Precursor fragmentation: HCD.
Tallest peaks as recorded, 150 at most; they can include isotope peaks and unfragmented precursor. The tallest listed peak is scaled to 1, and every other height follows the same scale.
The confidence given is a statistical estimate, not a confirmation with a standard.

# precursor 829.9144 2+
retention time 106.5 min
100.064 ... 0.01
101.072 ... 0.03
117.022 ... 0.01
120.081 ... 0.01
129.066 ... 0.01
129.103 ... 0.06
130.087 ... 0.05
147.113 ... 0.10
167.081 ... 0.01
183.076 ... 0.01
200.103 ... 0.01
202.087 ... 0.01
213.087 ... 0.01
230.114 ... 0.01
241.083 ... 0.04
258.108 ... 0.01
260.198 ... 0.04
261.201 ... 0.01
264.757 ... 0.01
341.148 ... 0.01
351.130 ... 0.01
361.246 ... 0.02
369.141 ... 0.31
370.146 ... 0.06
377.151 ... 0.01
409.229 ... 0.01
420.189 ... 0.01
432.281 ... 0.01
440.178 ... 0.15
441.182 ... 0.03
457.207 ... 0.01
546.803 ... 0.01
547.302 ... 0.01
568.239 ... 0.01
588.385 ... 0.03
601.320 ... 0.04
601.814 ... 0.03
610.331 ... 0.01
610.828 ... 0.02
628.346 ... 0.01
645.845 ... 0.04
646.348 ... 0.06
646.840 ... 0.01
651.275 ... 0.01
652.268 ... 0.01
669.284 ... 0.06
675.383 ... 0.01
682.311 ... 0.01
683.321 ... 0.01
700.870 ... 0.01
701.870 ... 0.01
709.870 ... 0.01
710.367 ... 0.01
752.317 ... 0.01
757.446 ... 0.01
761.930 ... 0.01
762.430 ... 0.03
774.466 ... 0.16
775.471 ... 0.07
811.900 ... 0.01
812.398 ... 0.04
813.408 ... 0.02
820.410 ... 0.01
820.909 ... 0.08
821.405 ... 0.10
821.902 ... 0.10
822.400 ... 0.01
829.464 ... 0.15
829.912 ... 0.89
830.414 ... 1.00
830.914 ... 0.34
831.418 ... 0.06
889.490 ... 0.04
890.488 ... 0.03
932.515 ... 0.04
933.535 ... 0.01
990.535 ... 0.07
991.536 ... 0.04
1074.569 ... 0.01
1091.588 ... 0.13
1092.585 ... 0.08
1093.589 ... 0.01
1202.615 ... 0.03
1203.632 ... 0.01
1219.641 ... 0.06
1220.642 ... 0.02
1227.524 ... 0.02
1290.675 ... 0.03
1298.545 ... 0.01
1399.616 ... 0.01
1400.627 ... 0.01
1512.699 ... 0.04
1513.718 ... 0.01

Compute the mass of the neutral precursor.
1657.814 Da, i.e. (m/z − 1.00728) × 2.

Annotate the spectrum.
parent^2+ iso1 at 830.414; parent^2+ at 829.912; parent^2+ iso2 at 830.914; b3 at 369.141; y6 at 774.466; b4 at 440.178; y9 at 1091.588; y1 at 147.113; parent-NH3^2+ at 821.405; parent-NH3^2+ iso1 at 821.902; y9 iso1 at 1092.585; parent-H2O^2+ at 820.909; y8 at 990.535; y6 iso1 at 775.471; y1-H2O at 129.103; parent^2+ iso3 at 831.418; b6 at 669.284; y10 at 1219.641; y11^2+ iso1 at 646.348; b3 iso1 at 370.146; y1-NH3 at 130.087; y8 iso1 at 991.536; b2 at 241.083; b13 at 1512.699; y11^2+ at 645.845; y7 at 889.490; y2 at 260.198; y10-H2O^2+ at 601.320; imm Q at 101.072; y5 at 588.385; y11 at 1290.675; y10-NH3 at 1202.615; y7 iso1 at 890.488; b4 iso1 at 441.182; b10 at 1227.524; y10 iso1 at 1220.642; y3 at 361.246; b5 at 568.239; y12^2+ at 709.870; y9 iso2 at 1093.589; b12 at 1399.616; y9-NH3 at 1074.569; y4 at 432.281; b7-H2O at 752.317; int EQAQ at 457.207; y12^2+ iso1 at 710.367; parent-NH3^2+ iso2 at 822.400; b12 iso1 at 1400.627; a3 at 341.148; y10^2+ at 610.331; int EQ at 258.108; a2 at 213.087; int QT at 230.114; b6-H2O at 651.275; int QA at 200.103; b6-NH3 at 652.268; b3-H2O at 351.130; y12-H2O^2+ at 700.870; y2 iso1 at 261.201; y6-NH3 at 757.446

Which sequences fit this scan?
[Gln->pyro-Glu]-QEQAQTTDWRATLK
Est. probability: 99%

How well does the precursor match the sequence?
Calculated m/z: 829.9103; error: +5.0 ppm.